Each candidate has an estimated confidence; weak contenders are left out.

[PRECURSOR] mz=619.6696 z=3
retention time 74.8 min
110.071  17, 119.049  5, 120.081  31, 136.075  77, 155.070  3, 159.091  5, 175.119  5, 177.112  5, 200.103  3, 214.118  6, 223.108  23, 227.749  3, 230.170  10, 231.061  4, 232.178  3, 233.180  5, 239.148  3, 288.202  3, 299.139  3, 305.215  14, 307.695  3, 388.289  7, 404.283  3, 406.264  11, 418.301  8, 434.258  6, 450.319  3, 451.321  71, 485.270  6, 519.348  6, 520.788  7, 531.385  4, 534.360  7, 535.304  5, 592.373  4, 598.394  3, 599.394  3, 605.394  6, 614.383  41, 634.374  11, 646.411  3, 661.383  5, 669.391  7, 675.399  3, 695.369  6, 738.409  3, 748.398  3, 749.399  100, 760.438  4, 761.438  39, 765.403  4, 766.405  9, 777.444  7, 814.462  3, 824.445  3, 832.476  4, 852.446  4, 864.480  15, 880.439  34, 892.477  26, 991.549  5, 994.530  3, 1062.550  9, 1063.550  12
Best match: (+304.21)-TLDDMISYYK(+304.21), probability 99%
PTMs: a TMTpro tag on the N-terminus and a TMTpro tag on K10
Monoisotopic mass: 1855.9887 Da
Error: -0.9 ppm
Matched intensity: 54%
Protein: Coiled-coil domain-containing protein 174 (CCDC174, Q6PII3)
Residues: 455-464
Precursor neutral mass: 1855.987 Da
Annotation:
136.08 imm(Y)
231.06 DD internal
305.22 cleaved tag
307.70 y2++
406.26 b1
451.32 y1
519.35 b2
614.38 y2
634.37 b3
749.40 b4
777.44 y3
852.45 a5
864.48 y4
880.44 b5
1062.55 b7-H2O

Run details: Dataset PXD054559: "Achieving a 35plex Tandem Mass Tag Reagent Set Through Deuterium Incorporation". The sample material stems from Homo sapiens. Sample conditions: material: cells. enzyme=trypsin. The fragmentation method was HCD.